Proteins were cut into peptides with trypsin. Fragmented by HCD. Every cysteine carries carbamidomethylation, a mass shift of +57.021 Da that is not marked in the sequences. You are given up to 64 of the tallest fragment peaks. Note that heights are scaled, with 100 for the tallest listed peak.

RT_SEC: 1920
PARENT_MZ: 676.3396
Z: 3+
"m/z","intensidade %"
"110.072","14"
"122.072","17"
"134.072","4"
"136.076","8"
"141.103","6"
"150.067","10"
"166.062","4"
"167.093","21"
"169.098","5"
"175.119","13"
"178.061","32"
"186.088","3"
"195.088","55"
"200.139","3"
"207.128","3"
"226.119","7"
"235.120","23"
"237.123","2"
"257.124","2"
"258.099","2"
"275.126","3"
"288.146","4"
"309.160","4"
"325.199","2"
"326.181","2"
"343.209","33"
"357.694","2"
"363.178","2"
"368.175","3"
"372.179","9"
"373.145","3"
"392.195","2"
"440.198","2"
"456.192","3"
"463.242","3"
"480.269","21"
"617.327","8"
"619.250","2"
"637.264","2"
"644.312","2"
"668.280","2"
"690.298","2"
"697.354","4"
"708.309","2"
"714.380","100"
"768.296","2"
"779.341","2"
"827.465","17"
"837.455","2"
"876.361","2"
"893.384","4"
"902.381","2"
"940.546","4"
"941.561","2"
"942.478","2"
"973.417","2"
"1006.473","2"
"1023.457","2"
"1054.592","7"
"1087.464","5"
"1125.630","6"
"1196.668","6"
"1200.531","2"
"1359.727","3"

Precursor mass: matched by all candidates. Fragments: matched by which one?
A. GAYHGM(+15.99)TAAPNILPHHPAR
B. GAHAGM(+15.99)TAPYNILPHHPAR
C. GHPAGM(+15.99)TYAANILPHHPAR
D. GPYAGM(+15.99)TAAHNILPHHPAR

Answer C: GHPAGM(+15.99)TYAANILPHHPAR. Ion types: b and y; matched: 13 for A, 12 for B, 18 for C and 12 for D.

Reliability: confident
Assigned peaks:
y6	714.380
b2	195.088
y3	343.209
HP internal	235.120
y4	480.269
a2	167.093
y7	827.465
immonium H	110.072
y1	175.119
PHH internal	372.179
y5	617.327
immonium Y	136.076
y9	1054.592
PAG internal	226.119
y11	1196.668
y10	1125.630
PA-CO internal	141.103
PA internal	169.098
b11	1087.464
y6-NH3	697.354
y8	940.546
y4-NH3	463.242
HH internal	275.126
AN internal	186.088
y12	1359.727
y6++	357.694
y3-NH3	326.181
AAN internal	257.124
b7	668.280
b4	363.178
b9	902.381
b10	973.417
y3-H2O	325.199
PAGM(+15.99)TY internal	637.264